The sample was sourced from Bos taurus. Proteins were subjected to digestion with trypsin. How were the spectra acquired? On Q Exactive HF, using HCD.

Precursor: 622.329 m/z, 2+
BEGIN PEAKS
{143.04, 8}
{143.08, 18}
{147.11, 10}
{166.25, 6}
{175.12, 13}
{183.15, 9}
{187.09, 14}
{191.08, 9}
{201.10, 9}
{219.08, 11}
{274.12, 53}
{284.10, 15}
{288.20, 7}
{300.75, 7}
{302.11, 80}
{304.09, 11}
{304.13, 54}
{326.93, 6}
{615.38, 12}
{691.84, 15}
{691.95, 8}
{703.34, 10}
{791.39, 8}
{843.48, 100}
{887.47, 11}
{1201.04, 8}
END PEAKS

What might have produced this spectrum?
DWVPMVVELR (confidence 99%)

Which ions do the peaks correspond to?
y1 175.12 | a2 274.12 | b2-H2O 284.10 | y2 288.20 | b2 302.11 | y5 615.38 | y7 843.48

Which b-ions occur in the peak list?
b2.

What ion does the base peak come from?
For m/z 843.48, the assignment is y7: the last 7 residues (PMVVELR), charge 1+.

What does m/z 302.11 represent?
At m/z 302.11 the ion is b2, which denotes the first 2 residues (DW), charge 1+.

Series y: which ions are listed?
y1, y2, y5 and y7.